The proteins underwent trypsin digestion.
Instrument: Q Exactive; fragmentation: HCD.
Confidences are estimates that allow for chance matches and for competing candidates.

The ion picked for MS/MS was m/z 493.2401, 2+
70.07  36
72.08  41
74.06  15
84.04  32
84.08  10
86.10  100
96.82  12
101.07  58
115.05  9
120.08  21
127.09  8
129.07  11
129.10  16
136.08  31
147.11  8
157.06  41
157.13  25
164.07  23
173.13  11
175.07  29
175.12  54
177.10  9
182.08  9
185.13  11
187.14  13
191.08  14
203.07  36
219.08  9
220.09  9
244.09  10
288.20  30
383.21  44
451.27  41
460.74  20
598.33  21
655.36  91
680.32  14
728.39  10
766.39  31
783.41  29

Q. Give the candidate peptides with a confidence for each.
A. SDQGFYIR
Confidence: high, 99%

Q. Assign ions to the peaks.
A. 84.04 -> imm(Q-17), 86.10 -> imm(L/I), 101.07 -> imm(Q), 120.08 -> imm(F), 136.08 -> imm(Y), 175.07 -> a2, 175.12 -> y1, 203.07 -> b2, 244.09 -> internal DQ, 288.20 -> y2, 451.27 -> y3, 598.33 -> y4, 655.36 -> y5, 766.39 -> y6-17, 783.41 -> y6

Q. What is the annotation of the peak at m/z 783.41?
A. The peak at m/z 783.41 is assigned to y6, which represents the last 6 residues (QGFYIR), charge 1+.

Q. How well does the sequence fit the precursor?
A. The calculated m/z equals 493.2405; accordingly, the error equals -0.9 ppm.

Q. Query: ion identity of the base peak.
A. Identity of m/z 86.10: imm(L/I) - the immonium ion of leucine or isoleucine.

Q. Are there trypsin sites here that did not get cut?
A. Count: 0.